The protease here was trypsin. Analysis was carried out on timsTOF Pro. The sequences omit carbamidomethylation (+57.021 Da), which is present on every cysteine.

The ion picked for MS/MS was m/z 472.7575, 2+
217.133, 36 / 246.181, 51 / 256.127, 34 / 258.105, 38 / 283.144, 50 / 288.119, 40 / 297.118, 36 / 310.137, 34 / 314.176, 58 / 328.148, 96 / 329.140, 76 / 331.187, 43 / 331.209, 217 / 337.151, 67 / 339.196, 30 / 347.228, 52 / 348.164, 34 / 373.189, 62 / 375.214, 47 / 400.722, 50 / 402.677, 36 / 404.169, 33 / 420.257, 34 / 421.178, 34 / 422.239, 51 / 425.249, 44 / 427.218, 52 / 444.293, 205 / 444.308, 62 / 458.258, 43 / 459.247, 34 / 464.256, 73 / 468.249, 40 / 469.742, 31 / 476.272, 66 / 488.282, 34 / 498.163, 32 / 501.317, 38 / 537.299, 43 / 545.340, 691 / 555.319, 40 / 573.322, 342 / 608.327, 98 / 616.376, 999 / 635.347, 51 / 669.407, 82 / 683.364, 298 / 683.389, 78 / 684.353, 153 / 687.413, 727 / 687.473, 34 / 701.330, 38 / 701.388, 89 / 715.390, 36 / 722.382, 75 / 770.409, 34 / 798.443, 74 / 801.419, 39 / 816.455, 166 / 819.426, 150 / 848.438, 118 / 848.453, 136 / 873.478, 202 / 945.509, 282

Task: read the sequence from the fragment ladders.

With a charge of 2+, the precursor at m/z 472.7575 amounts to 943.500 Da as a neutral molecule.

y fragments, read from the C-terminus, starting with one water and one proton (19.018):
y? 331.209: +312.191 = tentatively R + R
y? 444.293: +113.084 = L/I
y? 545.340: +101.047 = T
y? 616.376: +71.036 = A
y? 687.413: +71.037 = A
y? 816.455: +129.042 = E
y? 873.478: +57.023 = G
Subtract the last y ion from the whole peptide (MH+): 71.03 = A

b series, N-terminal residue first, counted from a proton (1.007):
b? 258.105: +257.098 = possibly A + W, or C(+57.02) + P, or E + Q (order not shown)
b? 770.409: +512.304 = an unread stretch
From: last b ion; to: whole peptide (MH+ - H2O); difference: 156.09 = R

Joining the ladders at b 770.409 and y 331.209: 156.10 = possibly R, or G + V (order not shown)

Combined: AGEAATL[156.10 Da]R. These steps give only the mass of each gap. Read L as L or I.

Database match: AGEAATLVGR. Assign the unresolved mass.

156.10: VG, 156.090 by calculation
Whole peptide: calculated 943.509 Da, measured 943.500.

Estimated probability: 0.90
Annotated peaks:
b3	258.105
y3	331.209
y4	444.293
y5	545.340
y6	616.376
y7-H2O	669.407
y7	687.413
b9	770.409
y8-H2O	798.443
y8	816.455
y9	873.478